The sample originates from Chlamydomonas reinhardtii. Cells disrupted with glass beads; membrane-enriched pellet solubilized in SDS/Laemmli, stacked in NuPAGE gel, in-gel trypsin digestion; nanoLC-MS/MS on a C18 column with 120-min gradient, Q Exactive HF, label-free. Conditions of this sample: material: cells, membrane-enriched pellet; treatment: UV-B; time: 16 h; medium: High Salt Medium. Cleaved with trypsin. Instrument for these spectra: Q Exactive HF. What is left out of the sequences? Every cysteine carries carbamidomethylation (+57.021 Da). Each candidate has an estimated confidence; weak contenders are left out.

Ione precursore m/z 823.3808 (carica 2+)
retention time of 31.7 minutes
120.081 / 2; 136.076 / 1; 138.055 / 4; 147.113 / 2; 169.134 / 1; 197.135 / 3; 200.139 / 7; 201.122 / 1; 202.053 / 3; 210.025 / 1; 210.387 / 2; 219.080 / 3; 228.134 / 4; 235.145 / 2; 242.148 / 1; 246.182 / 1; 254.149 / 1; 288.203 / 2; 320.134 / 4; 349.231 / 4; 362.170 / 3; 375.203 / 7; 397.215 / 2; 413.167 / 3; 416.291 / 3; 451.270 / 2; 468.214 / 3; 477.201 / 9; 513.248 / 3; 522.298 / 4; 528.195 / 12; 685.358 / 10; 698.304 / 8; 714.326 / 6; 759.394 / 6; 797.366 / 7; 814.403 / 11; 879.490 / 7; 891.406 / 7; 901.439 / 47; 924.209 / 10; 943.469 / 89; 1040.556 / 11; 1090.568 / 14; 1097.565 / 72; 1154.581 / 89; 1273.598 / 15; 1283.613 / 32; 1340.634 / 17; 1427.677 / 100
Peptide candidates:
* AM(ox)SGEGPVSEYAYIR: near certain
Formula: C71H108N18O25S
Calculated monoisotopic mass: 1644.7454 Da
Matched intensity: 59%
Bonds covered: 11 of 14
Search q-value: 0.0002
Source protein: Malate dehydrogenase (CHLRE_10g423250v5, A8ICG9)
Precursor neutral mass: 1644.747 Da
Order not fixed by the main ion series: A1-M2, P7-V8, I14-R15
Ion assignments:
ion	m/z
imm Y	136.076
b2	219.080
int. GPV	254.149
y2	288.203
y3	451.270
y4	522.298
y5	685.358
y6	814.403
y7	901.439
y9	1097.565
y10	1154.581
y11	1283.613
y12	1340.634
y13	1427.677